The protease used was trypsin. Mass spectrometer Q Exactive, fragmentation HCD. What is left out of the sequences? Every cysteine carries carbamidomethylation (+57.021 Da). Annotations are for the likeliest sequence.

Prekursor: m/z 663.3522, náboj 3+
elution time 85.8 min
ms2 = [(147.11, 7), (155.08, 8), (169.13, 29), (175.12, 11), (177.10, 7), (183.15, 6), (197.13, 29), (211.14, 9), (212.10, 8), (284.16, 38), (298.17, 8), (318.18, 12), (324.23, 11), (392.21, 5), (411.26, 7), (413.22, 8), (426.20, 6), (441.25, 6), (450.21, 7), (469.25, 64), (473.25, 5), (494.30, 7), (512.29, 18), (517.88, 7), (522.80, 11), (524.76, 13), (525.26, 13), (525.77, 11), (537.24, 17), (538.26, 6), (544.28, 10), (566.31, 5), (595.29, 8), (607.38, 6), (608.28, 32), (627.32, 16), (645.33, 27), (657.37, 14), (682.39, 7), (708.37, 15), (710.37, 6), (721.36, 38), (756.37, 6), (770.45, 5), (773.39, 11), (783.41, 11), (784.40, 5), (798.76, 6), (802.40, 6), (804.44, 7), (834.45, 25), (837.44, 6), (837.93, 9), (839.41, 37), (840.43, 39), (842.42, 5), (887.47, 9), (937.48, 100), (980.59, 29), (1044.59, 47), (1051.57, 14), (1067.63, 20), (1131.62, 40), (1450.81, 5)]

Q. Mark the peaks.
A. 175.12 -> y(1), 413.22 -> y(3), 512.29 -> y(4), 627.32 -> y(5), 783.41 -> y(7), 392.21 -> y(7)++, 840.43 -> y(8), 937.48 -> y(9), 469.25 -> y(9)++, 538.26 -> b(5), 595.29 -> b(6), 708.37 -> b(7), 839.41 -> b(8), 1051.57 -> b(10), 1131.62 -> y(11)-H2O, 197.13 -> b(2)-H2O, 155.08 -> internal-PG, 183.15 -> internal-LP-CO, 211.14 -> internal-LP, 212.10 -> internal-PGG, 426.20 -> internal-PGGVD

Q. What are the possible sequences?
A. TIDAHGLMVLPGGVDVHTR (confident)

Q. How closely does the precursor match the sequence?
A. The mass error is +1.9 ppm, as the calculated m/z is 663.3509.

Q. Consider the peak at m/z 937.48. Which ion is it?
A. At m/z 937.48 the ion is y(9), which denotes the last 9 residues (PGGVDVHTR), charge 1+.

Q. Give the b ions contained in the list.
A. b5, b6, b7, b8 and b10.